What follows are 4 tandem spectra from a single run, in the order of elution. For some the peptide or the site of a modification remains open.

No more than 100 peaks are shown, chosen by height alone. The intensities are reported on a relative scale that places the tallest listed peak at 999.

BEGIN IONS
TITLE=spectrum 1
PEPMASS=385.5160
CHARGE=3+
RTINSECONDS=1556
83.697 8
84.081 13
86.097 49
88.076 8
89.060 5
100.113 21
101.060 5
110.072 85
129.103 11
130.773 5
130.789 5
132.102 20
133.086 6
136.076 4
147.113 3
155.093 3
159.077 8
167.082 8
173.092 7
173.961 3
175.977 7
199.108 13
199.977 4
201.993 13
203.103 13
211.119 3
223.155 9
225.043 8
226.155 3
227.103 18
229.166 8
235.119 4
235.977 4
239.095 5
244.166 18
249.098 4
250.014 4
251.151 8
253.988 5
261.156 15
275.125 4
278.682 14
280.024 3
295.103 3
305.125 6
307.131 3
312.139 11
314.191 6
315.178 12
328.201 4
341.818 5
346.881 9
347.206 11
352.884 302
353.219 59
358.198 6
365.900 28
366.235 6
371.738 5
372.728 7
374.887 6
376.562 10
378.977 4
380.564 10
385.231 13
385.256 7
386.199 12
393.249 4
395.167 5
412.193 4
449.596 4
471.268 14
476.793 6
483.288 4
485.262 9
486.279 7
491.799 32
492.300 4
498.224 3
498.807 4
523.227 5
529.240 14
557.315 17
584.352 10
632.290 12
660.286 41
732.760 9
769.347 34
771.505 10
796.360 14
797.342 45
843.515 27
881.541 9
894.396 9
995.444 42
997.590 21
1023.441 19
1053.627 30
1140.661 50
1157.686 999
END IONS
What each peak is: 132.102: y1 +L; 358.198: y3 +PE; 395.167: b3 +HQE; 523.227: b4 +Q; 660.286: b5 +H; 797.342: b6 +H; 894.396: b7 +P; 1023.441: b8 +E; 249.098: b2-NH3; 632.290: a5; 769.347: a6; 995.444: a8; 86.097: imm L/I; 110.072: imm H
Candidates:
  HQEQHHPEL	likely

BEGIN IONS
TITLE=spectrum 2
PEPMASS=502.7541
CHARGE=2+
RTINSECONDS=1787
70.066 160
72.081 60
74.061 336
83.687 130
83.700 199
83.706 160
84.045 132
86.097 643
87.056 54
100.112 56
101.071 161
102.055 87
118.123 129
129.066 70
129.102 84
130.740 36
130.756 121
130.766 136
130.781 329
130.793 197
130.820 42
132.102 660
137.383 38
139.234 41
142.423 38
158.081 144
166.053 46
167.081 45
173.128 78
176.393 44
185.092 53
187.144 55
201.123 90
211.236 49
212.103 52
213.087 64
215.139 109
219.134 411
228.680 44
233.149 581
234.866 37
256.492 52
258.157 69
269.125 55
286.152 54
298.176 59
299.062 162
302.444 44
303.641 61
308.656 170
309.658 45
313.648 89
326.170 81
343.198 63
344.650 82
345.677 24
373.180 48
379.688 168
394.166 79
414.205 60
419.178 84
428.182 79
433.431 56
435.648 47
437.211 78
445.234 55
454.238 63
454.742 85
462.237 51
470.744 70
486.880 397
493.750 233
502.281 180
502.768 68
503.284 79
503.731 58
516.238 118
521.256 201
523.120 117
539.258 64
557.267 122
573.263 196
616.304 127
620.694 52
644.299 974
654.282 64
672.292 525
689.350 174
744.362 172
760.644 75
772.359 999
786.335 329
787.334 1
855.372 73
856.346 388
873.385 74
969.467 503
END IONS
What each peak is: 132.102: y1 +L; 233.149: y2 +T; 258.157: b2 +TR; 516.238: b4 +EE; 573.263: b5 +G; 644.299: b6 +A; 772.359: b7 +Q; 437.211: b8(2+) +T; 215.139: y2-H2O; 343.198: y3-H2O; 313.648: b6-H2O(2+); 74.061: a1; 616.304: a6; 744.362: a7; 493.750: precursor-H2O(2+); 84.045: imm E-H2O; 86.097: imm L/I; 101.071: imm Q; 102.055: imm E
Candidates:
  TREEGAQTL	confident
Likely also present: ERSPSDNSL, charge 2, m/z 502.73; its peaks: 219.134: y2; 286.152: b2; 373.180: b3; 557.267: b5; 672.292: b6; 786.335: b7

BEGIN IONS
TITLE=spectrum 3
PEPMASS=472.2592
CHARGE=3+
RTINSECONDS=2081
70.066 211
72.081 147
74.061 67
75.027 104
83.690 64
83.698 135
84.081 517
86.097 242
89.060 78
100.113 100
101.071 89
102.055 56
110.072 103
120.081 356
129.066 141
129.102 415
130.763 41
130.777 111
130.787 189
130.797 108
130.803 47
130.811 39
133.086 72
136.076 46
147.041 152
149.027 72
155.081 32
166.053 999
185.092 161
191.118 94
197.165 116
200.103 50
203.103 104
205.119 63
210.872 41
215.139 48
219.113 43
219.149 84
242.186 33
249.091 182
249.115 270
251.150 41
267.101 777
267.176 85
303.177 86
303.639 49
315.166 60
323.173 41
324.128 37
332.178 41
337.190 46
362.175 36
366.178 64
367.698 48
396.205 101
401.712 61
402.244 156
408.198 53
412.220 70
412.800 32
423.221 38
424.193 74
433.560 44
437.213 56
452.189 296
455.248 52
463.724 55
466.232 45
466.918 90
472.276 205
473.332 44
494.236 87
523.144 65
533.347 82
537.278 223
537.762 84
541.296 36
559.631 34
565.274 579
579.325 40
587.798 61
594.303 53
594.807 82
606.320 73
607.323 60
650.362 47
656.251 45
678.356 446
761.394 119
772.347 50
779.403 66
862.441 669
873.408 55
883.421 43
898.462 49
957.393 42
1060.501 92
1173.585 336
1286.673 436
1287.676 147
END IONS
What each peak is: 402.244: y3 +QRV; 337.190: y5(2+) +RD; 401.712: y6(2+) +E; 466.232: y7(2+) +E; 1060.501: y8 +E; 1173.585: y9 +L; 1286.673: y10 +L; 242.186: b2 +KL; 72.081: imm V; 84.081: imm K-NH3; 86.097: imm L/I; 101.071: imm Q; 102.055: imm E; 1287.676: y10 13C
Candidates:
  KLLEEERDQRV	probable
Likely also present: KLPPPPPQA, charge 2, m/z 472.78; its peaks: 315.166: y3; 412.220: y4; 533.347: b5; 606.320: y6

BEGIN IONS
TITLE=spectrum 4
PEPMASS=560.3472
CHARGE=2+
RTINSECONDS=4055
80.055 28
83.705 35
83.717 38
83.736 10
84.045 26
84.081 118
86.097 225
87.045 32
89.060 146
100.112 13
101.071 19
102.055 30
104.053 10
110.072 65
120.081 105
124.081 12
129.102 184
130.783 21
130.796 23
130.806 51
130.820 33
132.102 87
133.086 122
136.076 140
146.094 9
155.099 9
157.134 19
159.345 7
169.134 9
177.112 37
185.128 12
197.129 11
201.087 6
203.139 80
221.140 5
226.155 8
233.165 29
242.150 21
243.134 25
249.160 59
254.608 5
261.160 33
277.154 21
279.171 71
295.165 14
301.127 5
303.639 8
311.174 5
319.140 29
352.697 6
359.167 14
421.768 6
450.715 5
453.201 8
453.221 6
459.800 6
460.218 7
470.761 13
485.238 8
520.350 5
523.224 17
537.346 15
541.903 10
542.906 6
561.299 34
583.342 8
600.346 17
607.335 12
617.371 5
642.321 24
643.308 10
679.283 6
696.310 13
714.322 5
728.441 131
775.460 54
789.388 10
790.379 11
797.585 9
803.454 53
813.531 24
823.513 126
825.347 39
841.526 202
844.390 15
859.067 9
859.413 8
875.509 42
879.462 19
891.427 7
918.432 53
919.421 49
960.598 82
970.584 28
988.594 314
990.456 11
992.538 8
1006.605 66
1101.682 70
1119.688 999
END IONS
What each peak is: 132.102: y1 +L; 279.171: y2 +F; 520.350: y4 +KL; 359.167: b3 +SRD; 600.346: b5 +KL; 728.441: b6 +K; 841.526: b7 +L; 988.594: b8 +F; 261.160: y2-H2O; 823.513: b7-H2O; 970.584: b8-H2O; 813.531: a7; 960.598: a8; 1119.688: precursor; 84.081: imm K-NH3; 86.097: imm L/I; 120.081: imm F
Candidates:
  SRDKLKLFL	confident

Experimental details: This sample is of Homo sapiens origin. Recorded for this sample: material: lung tumor tissue; clinical group: non-small cell lung carcinoma; extract: MHC class I immunoprecipitation (W6/32), eluted peptides. Protease treatment was omitted before the peptides were measured. Recorded on orbitrap.